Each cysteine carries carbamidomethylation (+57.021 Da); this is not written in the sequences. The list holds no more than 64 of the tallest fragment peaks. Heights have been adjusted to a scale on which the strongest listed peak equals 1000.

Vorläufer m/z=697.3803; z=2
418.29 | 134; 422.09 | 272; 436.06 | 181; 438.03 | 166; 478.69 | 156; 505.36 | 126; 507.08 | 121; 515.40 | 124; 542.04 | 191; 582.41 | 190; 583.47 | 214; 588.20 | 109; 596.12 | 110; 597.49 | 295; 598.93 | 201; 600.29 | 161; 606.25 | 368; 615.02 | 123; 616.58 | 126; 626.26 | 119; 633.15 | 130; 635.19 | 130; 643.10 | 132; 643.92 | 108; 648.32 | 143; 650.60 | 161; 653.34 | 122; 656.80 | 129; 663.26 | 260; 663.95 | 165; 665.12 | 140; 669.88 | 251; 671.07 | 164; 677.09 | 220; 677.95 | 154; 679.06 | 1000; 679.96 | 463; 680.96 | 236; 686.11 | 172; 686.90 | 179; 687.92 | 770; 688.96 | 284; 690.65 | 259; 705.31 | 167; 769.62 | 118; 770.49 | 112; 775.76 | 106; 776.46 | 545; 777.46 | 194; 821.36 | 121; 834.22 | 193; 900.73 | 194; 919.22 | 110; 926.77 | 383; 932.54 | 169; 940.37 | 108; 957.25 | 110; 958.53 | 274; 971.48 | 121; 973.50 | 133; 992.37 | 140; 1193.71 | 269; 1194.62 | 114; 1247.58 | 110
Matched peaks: 418.29 is y4 | 505.36 is y5 | 597.49 is y13++ | 600.29 is b7-H2O | 606.25 is y6 | 687.92 is precursor-H2O++ | 705.31 is y7 | 776.46 is y8 | 777.46 is y8 isotope | 932.54 is y10 | 958.53 is b11-H2O | 1193.71 is y13 | 1194.62 is y13 isotope | 1247.58 is b14
Sequence: TVSSSGVAVTSTAVK
Probability correct: 99%
Mods: none
Molecular formula: C58H104N16O23
Backbone bonds with an ion: 8 of 14
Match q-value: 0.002
Cleavage: one end was not made by the enzyme

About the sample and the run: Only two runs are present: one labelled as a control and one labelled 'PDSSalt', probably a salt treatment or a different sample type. Cleaved with trypsin. Fragmentation by CID. The fragment scans are low resolution (about ±0.5 m/z).